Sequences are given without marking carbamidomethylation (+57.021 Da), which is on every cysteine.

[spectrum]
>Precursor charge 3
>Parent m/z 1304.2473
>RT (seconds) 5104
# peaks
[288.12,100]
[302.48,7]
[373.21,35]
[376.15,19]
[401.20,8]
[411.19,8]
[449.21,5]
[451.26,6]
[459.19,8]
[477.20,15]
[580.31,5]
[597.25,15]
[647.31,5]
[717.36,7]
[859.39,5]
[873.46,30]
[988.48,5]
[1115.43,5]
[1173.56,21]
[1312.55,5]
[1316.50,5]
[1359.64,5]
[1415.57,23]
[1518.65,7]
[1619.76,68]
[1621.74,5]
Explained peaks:
451.26 → y3 +IYR
580.31 → y4 +E
717.36 → y5 +H
873.46 → y7 +GV
988.48 → y8 +D
1173.56 → y10 +GQ
1359.64 → y11 +W
1619.76 → y13 +PY
288.12 → b3 +TEG
401.20 → b4 +L
859.39 → b8-H2O
373.21 → a4
376.15 → internal PDY
411.19 → internal PPTD
477.20 → internal PDYT
597.25 → internal PPTDAD
Proposed sequence: TEGLPDYTPPTDADSMGGGESNVPYWGQDGVHEIYR 0.90
Chemical formula: C170H244N44O61S; Calculated mass: 3909.7064 Da; Mass error: +3.5 ppm; Matched intensity: 82%; Bond coverage: 10 of 35; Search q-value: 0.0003; Precursor neutral mass: 3909.720 Da

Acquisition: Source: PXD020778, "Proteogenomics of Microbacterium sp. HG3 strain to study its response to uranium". The biological material was derived from Microbacterium sp. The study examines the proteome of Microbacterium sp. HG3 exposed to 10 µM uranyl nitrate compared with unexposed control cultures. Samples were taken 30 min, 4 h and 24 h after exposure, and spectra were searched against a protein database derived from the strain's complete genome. Digestion protease: trypsin. What were the spectra measured on? Q Exactive HF.